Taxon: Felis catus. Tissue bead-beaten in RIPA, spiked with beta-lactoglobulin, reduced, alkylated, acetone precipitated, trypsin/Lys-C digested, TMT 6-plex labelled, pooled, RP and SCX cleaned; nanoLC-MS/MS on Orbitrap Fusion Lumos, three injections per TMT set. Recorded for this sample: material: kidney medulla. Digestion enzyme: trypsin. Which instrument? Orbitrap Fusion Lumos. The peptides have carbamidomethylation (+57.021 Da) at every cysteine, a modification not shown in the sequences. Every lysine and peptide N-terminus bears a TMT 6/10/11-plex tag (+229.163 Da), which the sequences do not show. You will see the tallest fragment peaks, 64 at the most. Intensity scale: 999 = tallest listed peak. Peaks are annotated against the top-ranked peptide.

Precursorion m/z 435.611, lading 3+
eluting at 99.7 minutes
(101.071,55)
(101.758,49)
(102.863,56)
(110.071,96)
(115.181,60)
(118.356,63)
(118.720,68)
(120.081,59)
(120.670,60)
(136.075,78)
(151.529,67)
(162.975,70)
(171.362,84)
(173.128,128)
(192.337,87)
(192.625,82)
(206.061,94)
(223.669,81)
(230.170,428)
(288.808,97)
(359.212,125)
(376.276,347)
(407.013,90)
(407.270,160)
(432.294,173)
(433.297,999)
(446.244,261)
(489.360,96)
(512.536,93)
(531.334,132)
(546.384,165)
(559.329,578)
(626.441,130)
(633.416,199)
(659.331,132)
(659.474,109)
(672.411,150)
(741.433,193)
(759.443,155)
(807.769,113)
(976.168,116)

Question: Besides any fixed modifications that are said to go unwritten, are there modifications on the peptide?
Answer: No, there is none to report.

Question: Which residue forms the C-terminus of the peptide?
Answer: Lysine, i.e. K.

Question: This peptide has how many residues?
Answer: The peptide has 8 residues.

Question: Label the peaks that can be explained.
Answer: tag ion at 230.170, b1 at 359.212, y1 at 376.276, y2 at 433.297, b2 at 446.244, a3 at 531.334, y3 at 546.384, b3 at 559.329, y4 at 633.416, b4 at 672.411, b5-18 at 741.433, b5 at 759.443

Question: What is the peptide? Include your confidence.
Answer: ESLLSIGK (99%)

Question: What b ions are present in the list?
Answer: b1, b2, b3, b4 and b5.